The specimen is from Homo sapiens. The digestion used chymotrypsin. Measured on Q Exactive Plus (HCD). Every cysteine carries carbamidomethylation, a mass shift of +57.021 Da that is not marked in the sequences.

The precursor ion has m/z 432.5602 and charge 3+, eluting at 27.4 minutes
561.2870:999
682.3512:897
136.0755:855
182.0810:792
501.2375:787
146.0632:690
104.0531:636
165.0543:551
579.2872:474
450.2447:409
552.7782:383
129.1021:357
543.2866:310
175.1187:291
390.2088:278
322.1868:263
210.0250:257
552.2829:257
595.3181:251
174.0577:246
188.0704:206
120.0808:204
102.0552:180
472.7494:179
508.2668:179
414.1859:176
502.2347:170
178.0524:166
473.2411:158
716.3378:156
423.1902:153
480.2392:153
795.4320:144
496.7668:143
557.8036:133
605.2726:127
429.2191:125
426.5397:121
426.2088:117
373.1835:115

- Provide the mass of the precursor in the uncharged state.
  1294.659 Da, which is the difference m/z − 1.00728 multiplied by 3.

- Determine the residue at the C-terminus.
  It is tyrosine (Y).

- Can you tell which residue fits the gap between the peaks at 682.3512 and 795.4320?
  The observed gap, 113.0808, agrees with the residue mass of leucine or isoleucine (L/I), 113.0841.

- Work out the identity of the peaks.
  182.0810 y1+ | 595.3181 y5+ | 682.3512 y6+ | 795.4320 y7+ | 373.1835 b3+ | 501.2375 b4+ | 472.7494 b8++ | 508.2668 b9++ | 557.8036 b10++ | 561.2870 y10-H2O++ | 136.0755 imm(Y)

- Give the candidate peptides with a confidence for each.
  RDTQISSRAVY [0.99]

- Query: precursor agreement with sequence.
  Referenced to the computed m/z of 432.5616, the error is -3.2 ppm.

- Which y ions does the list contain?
  y1, y5, y6 and y7.

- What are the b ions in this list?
  b3, b4, b8, b9 and b10.

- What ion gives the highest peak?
  The signal at m/z 561.2870 corresponds to y10-H2O++, namely the last 10 residues (DTQISSRAVY), charge 2+ after loss of water.